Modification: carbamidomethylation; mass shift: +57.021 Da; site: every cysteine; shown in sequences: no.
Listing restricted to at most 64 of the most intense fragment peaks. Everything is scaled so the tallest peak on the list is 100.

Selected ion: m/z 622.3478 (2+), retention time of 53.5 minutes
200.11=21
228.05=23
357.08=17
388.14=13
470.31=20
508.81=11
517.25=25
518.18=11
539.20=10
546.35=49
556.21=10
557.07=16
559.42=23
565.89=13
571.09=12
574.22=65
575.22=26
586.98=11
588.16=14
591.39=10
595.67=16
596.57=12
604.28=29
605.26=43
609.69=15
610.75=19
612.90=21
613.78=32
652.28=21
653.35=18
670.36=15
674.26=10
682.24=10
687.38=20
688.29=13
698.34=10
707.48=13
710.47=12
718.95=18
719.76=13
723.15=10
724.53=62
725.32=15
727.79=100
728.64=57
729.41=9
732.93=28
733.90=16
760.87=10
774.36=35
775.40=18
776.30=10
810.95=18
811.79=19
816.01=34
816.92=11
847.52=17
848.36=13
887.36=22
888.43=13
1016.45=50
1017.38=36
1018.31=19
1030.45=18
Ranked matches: {"NIELSIGELQK": "99%"}
Mods: none; Elemental formula: C54H94N14O19; Error: -0.7 ppm; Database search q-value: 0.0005; Measured neutral mass: 1242.681 Da; Residues the ladder does not order: N1-I2, L9-K11
Fragment ions: {"388.14": "y3", "517.25": "y4", "574.22": "y5", "687.38": "y6", "774.36": "y7", "887.36": "y8", "1016.45": "y9", "508.81": "y9++", "228.05": "b2", "357.08": "b3", "470.31": "b4", "670.36": "b6", "539.20": "b5-H2O", "652.28": "b6-H2O", "200.11": "a2", "556.21": "y5-H2O or y10-H2O++", "518.18": "y4 M+1", "575.22": "y5 M+1", "775.40": "y7 M+1", "888.43": "y8 M+1", "1017.38": "y9 M+1"}

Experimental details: Digestion enzyme: trypsin. Dissociation method: CID. The fragment scans are low resolution (about ±0.5 m/z).